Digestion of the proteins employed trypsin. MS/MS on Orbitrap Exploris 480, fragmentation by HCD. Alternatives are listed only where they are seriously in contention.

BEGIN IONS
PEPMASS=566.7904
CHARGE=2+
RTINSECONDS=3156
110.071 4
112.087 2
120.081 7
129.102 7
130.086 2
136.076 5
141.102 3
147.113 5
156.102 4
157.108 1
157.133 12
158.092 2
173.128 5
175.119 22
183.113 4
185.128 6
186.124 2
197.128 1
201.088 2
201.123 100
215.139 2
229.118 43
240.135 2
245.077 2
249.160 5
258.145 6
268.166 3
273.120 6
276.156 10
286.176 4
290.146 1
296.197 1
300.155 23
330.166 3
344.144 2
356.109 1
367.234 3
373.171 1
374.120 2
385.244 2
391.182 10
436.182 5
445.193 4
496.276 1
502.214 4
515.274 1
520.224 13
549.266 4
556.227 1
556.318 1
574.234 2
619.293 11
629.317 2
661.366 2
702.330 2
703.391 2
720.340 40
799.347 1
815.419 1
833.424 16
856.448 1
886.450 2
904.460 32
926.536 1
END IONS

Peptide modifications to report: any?
No modification to report.

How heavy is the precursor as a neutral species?
1131.566 Da, i.e. (m/z − 1.00728) × 2.

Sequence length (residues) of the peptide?
Residues: 10.

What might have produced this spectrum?
DIAITVEDEK [0.99]

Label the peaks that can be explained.
147.11 y1
276.16 y2
391.18 y3
520.22 y4
619.29 y5
720.34 y6
833.42 y7
904.46 y8
229.12 b2
300.16 b3
129.10 y1-H2O
130.09 y1-NH3
258.15 y2-H2O
373.17 y3-H2O
502.21 y4-H2O
702.33 y6-H2O
815.42 y7-H2O
886.45 y8-H2O
496.28 b5-H2O
201.12 a2
157.13 int IA-CO
185.13 int IA
197.13 int IT-H2O
215.14 int IT
245.08 int ED
268.17 int AIT-H2O
286.18 int AIT
330.17 int TVE
344.14 int VED
356.11 int EDE-H2O
374.12 int EDE
385.24 int AITV
445.19 int TVED

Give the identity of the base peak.
The ion a2 accounts for m/z 201.123: the first 2 residues (DI), charge 1+, minus CO.

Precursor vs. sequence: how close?
The error is +0.3 ppm relative to the theoretical m/z of 566.7902.

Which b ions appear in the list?
b2 and b3.